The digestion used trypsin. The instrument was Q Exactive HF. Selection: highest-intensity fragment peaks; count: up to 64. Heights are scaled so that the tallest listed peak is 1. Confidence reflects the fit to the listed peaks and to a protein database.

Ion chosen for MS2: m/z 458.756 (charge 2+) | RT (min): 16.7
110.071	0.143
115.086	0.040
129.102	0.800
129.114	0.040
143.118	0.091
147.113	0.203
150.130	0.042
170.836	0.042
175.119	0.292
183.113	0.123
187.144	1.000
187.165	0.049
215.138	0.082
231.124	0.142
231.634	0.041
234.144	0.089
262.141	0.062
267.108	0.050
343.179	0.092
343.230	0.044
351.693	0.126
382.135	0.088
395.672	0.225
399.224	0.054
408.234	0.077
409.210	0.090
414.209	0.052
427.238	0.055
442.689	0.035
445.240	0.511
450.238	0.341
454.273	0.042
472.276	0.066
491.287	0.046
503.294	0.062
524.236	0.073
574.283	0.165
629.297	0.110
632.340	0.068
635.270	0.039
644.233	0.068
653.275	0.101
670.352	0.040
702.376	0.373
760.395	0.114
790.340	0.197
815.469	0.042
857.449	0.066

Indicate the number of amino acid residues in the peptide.
The peptide has 8 residues.

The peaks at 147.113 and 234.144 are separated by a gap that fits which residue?
It works out to 87.031, which fits serine (S) (residue mass 87.032).

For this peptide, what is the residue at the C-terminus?
Lysine, written K.

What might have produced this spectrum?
{"TLKEPNSK": "strong"}

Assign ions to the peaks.
129.10 [y1-H2O]; 147.11 [y1]; 187.14 [a2]; 215.14 [b2]; 234.14 [y2]; 343.18 [y6-NH3(2+)]; 343.23 [b3]; 351.69 [y6(2+)]; 408.23 [y7(2+)]; 445.24 [y4]; 472.28 [b4]; 574.28 [y5]; 702.38 [y6]; 815.47 [y7]

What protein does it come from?
Band 4.1-like protein 1 (EPB41L1, Q9H4G0), residues 517 to 524.

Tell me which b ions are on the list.
b2, b3 and b4.

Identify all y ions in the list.
y1, y2, y4, y5, y6 and y7.